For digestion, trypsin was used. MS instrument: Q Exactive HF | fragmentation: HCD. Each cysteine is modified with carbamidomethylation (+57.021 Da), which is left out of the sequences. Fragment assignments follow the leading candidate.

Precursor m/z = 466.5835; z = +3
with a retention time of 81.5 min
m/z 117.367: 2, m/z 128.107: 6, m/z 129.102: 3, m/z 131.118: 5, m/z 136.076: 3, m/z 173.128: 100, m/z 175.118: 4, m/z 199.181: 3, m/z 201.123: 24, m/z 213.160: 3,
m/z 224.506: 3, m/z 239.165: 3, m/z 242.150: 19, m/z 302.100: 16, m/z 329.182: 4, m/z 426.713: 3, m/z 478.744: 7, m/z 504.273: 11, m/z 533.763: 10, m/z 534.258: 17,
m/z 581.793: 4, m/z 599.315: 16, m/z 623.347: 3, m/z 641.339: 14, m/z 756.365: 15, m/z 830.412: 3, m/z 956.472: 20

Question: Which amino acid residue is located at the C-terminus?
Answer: Arginine, R.

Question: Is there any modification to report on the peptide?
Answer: No reportable modification.

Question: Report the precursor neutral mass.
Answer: 1396.729 Da, the result of (m/z minus 1.00728) times 3.

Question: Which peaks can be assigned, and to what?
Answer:
175.118,y1 +R
504.273,y4 +SLE
641.339,y5 +H
756.365,y6 +D
956.472,y8 +SI
478.744,y8++
599.315,y10++ +LQ
201.123,b2 +SI
426.713,y7-NH3++
533.763,y9-H2O++
534.258,y9-NH3++
173.128,a2
242.150,int(LQ)
329.182,int(LQS)

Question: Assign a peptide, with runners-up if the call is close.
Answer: SILQSIDHSLER, 99%

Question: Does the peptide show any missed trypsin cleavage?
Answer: No missed cleavages.